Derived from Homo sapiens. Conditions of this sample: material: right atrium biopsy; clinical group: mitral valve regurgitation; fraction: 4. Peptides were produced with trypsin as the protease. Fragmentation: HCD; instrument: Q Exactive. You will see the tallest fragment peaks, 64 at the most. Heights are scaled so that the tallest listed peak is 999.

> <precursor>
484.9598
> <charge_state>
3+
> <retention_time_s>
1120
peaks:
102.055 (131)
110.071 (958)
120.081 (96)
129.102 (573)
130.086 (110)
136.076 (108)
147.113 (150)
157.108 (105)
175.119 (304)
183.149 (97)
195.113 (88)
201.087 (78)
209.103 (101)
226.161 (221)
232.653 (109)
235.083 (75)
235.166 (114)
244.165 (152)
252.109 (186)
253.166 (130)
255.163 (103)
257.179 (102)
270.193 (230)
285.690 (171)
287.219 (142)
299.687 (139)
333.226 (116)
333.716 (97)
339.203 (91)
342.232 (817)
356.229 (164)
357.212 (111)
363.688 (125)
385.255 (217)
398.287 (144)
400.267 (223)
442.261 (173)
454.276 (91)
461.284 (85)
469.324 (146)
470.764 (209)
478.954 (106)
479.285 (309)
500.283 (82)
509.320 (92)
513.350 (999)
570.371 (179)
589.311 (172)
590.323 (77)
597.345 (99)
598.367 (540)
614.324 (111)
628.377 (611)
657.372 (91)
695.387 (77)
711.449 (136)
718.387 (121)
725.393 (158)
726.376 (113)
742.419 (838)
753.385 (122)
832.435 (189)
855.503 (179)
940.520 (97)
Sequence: RLKAELNDIRPK [firm, 99%]
PTMs: none
Molecular formula: C63H113N21O18
Intensity explained: 55%
Bonds covered: 10 of 11
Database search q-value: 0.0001
Protein: Dystrophin (DMD, P11532)
Location: 1719-1730
Organism: Homo sapiens
Precursor neutral mass: 1451.858 Da
Fragment assignments: 102.055 E immonium; 129.102 y(1)-H2O; 130.086 y(1)-NH3; 147.113 y(1); 201.087 int AE; 226.161 b(4)-H2O^2; 235.166 b(4)^2; 244.165 y(2); 253.166 b(2)-NH3; 257.179 y(4)^2; 270.193 b(2); 299.687 b(5)^2; 356.229 b(6)^2; 398.287 b(3); 400.267 y(3); 469.324 b(4); 470.764 b(8)^2; 478.954 precursor-H2O^3; 479.285 precursor-NH3^3; 513.350 y(4); 570.371 a(5); 598.367 b(5); 628.377 y(5); 711.449 b(6); 725.393 y(6)-NH3; 742.419 y(6); 855.503 y(7); 940.520 b(8)